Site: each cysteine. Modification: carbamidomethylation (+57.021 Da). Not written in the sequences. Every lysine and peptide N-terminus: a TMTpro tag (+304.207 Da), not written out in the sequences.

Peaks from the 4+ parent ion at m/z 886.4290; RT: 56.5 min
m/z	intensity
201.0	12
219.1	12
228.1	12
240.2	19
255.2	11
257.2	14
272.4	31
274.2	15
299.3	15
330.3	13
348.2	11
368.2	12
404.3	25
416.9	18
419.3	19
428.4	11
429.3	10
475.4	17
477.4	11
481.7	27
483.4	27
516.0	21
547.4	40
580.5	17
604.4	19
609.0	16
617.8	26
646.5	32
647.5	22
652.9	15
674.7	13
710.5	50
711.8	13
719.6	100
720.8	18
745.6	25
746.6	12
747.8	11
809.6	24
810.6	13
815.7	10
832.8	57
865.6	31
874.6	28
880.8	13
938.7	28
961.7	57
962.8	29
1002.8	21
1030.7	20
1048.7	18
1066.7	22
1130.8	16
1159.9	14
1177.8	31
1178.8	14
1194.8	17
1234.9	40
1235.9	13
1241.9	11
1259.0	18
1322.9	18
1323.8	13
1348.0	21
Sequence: VAEDLESEGLM(+15.99)AEEVQAVQQQEVYGAM(+15.99)PR
Est. probability: 99%
Calculated monoisotopic mass: 3541.6877 Da
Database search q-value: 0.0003
Fragment matches: y2 272.4; b1 404.3; y3 419.3; b2 475.4; y5 547.4; b3 604.4; y6 710.5; b4 719.6; y7 809.6; y7 iso1 810.6; b5 832.8; y8 938.7; b6 961.7; b6 iso1 962.8; b7-H2O 1030.7; b7 1048.7; y9 1066.7; b8 1177.8; b8 iso1 1178.8; y10 1194.8; b9 1234.9; b9 iso1 1235.9; y11 1322.9; y11 iso1 1323.8

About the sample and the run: Material from Mus musculus was analysed. Experimental condition: material: cerebellum; tmt mix: wild type and Fmr1 knockout. Proteins were proteolysed with trypsin. Instrument: Orbitrap Eclipse (fragmentation by HCD). Low-resolution MS/MS; allow 0.5 m/z on fragment masses.